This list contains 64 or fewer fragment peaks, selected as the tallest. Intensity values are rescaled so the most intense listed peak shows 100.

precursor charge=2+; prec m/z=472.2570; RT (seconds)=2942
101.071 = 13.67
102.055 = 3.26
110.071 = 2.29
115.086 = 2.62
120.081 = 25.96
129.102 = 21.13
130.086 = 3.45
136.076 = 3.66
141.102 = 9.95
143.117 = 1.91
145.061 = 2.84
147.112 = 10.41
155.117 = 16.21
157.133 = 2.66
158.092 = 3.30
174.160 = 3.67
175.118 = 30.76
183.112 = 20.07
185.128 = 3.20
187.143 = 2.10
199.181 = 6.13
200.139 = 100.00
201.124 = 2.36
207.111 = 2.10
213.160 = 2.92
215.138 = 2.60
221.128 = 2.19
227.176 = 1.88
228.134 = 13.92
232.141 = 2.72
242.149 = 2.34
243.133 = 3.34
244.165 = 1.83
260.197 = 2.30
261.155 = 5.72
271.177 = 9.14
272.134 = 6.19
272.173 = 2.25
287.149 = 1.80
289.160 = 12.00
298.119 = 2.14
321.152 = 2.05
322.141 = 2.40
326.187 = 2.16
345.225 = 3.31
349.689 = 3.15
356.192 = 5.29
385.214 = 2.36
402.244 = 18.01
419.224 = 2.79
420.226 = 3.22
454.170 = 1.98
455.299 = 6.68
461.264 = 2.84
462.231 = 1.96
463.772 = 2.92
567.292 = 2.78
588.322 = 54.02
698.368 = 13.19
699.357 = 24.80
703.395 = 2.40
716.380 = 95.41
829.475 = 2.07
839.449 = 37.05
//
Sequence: NIQWINR (near certain, 99%)
Chemical formula: C42H66N14O11
Theoretical neutral mass: 942.5035 Da
Intensity explained: 58%
Backbone bonds with an ion: 5 of 6
Protein: Vitamin B12 transporter BtuB (btuB, Q9KVI9)
Location: 314-320
Protein's organism: Vibrio cholerae
Explained peaks:
200.139: a2
716.380: y5
588.322: y4
175.118: y1
699.357: y5-NH3
402.244: y3
228.134: b2
101.071: immonium Q
289.160: y2
272.134: y2-NH3
356.192: b3
158.092: y1-NH3
385.214: y3-NH3
242.149: int. IQ

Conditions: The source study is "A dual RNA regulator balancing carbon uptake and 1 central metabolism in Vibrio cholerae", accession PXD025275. Sample organism: Vibrio cholerae O1 biovar El Tor str. N16961. Conditions of this sample: material: cell lysate immunoprecipitate; genotype: wild type with SPA-tagged vcdP over-expression plasmid; treatment: anti-FLAG pull-down; medium: LB; time: mid-log phase. The protein sample was treated with trypsin for digestion. MS2 spectra: HCD, acquired on Q Exactive Plus.